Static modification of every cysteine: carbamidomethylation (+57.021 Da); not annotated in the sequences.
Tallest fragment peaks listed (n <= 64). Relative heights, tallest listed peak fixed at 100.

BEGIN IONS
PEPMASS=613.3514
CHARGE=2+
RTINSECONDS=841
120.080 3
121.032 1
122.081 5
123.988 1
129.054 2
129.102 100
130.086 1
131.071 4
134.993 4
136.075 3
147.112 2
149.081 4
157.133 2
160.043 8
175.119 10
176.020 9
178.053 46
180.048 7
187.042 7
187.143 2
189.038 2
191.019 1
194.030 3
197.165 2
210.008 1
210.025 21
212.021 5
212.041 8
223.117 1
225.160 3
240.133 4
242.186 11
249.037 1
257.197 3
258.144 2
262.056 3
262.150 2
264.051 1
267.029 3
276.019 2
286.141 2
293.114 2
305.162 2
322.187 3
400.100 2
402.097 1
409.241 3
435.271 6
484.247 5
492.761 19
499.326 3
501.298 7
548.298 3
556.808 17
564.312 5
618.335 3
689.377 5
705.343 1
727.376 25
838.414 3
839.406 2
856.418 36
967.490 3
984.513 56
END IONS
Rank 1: LKKEYEIFR
Confidence: secure
Modified residues: none; Elemental formula: C58H92N14O15; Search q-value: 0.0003; Protein: Nephrocystin-3 (Nphp3, Q7TNH6); Protein's organism: Mus musculus; Observed mass: 1224.688 Da; Residues whose order the peaks leave open: none
Fragment annotation:
m/z 120.080: F immonium
m/z 136.075: Y immonium
m/z 175.119: y1
m/z 225.160: b2-NH3
m/z 240.133: internal-KE-H2O
m/z 242.186: b2
m/z 257.197: internal-KK
m/z 258.144: internal-KE
m/z 293.114: internal-EY
m/z 305.162: y2-NH3
m/z 322.187: y2
m/z 435.271: y3
m/z 484.247: y7-NH3++
m/z 492.761: y7++
m/z 499.326: b4
m/z 548.298: y8-NH3++
m/z 556.808: y8++
m/z 564.312: y4
m/z 727.376: y5
m/z 838.414: y6-H2O
m/z 856.418: y6
m/z 967.490: y7-NH3
m/z 984.513: y7

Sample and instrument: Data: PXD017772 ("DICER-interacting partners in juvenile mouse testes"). Source species: Mus musculus. Experimental condition: material: testis lysate; time: 17-18 days postpartum; treatment: anti-DICER immunoprecipitation; extract: immunoprecipitate, on-bead trypsin digest. The proteins underwent trypsin digestion. The measurements used Q Exactive HF-X as the mass spectrometer and HCD for fragmentation.